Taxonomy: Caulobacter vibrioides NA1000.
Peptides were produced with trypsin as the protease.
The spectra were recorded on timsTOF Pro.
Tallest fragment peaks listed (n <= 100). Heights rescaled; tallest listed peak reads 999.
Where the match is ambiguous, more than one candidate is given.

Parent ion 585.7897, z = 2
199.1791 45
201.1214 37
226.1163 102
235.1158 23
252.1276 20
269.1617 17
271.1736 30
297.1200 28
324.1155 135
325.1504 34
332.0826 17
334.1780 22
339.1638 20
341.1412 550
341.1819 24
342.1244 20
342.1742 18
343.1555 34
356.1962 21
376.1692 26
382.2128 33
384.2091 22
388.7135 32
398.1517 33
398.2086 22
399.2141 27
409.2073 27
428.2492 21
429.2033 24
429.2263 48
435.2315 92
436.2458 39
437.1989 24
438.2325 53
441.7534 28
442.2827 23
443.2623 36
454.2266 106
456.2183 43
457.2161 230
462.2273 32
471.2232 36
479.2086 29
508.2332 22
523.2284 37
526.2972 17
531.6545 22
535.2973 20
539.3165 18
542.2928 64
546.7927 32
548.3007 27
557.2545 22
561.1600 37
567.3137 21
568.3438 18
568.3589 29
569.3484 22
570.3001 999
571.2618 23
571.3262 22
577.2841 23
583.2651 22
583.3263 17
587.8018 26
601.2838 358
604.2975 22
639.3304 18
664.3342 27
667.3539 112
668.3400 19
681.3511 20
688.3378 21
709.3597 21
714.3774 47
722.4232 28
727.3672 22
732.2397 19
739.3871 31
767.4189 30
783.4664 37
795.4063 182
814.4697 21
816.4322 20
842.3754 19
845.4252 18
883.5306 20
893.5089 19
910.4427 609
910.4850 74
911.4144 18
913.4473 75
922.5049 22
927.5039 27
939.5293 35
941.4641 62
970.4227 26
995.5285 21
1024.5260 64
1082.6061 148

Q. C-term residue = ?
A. Glutamate, symbol E.

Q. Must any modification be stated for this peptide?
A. No, none to report.

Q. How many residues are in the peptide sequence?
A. The peptide has 10 residues.

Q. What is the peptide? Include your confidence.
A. HVGYLPQDIE
Match confidence: 95%

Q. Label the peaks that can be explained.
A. 570.3001 b5+, 910.4427 b8+, 341.1412 internal PQD, 601.2838 y5+, 457.2161 b4+, 795.4063 b7+, 667.3539 b6+, 454.2266 internal LPQD, 226.1163 internal PQ, 714.3774 y6+, 767.4189 a7+, 376.1692 y3+, 577.2841 p-NH3++, 398.2086 b7++, 334.1780 b6++, 583.2651 y5-H2O+

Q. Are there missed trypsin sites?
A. No site was missed.

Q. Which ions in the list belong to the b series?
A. b4, b5, b6, b7 and b8.

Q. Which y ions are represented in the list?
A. y3, y5 and y6.

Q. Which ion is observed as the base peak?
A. The signal at m/z 570.3001 corresponds to b5+, namely the first 5 residues (HVGYL), charge 1+.